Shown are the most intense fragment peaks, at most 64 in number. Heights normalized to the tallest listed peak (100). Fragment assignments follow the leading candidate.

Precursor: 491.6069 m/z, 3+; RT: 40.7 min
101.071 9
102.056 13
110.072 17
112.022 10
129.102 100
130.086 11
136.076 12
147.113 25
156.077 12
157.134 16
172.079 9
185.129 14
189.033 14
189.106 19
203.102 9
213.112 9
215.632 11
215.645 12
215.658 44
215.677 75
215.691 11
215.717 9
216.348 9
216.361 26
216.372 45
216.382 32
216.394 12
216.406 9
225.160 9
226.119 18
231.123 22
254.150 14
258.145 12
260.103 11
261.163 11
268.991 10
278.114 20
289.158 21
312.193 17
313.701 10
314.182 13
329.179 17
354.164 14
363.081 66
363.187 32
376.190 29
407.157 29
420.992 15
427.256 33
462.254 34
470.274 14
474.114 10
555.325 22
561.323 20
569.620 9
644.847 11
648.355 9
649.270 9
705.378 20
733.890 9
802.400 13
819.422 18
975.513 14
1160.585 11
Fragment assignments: 102.056: immonium E, 129.102: y1-H2O, 130.086: y1-NH3, 147.113: y1, 157.134: a2, 185.129: b2, 258.145: y2-H2O, 314.182: internal AKN, 363.187: y3, 462.254: y4, 555.325: b6, 561.323: y5, 644.847: y13²⁺, 648.355: y6, 705.378: y7, 802.400: y8-NH3, 819.422: y8, 975.513: y10, 1160.585: y12
Proposed sequence: IAKNAGVNGSVVSEK
Estimated confidence: 99%
Modified residues: none
Monoisotopic mass: 1471.7995 Da
Precursor mass error: -0.4 ppm
Intensity explained: 33%
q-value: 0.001
Order not fixed by the main ion series: I1-A2, N4-A5, S13-E14

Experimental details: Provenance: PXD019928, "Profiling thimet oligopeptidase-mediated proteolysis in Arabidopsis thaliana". The origin of the sample is Arabidopsis thaliana. Label-free peptidomics compares the endogenous leaf peptidome of wild-type Arabidopsis (Col-0) with a top1top2 thimet oligopeptidase double knockout to find putative TOP substrates in vivo. Three biological replicates per genotype were grown for 6 weeks and leaves harvested. Leaves ground in liquid N2, extracted with 10% TCA in acetone; peptides isolated by SCX SPE, desalted on C18; nanoLC on HSS T3 C18, 5-40% acetonitrile gradient; Q Exactive HF-X positive mode, top-20 DDA HCD. Sample conditions: strain: Col-0; material: leaf (rosette); genotype: wild type; time: 6 weeks; extract: TCA/acetone extract, SCX peptide enrichment. Proteins were proteolysed with trypsin. Acquisition was done on Q Exactive HF-X.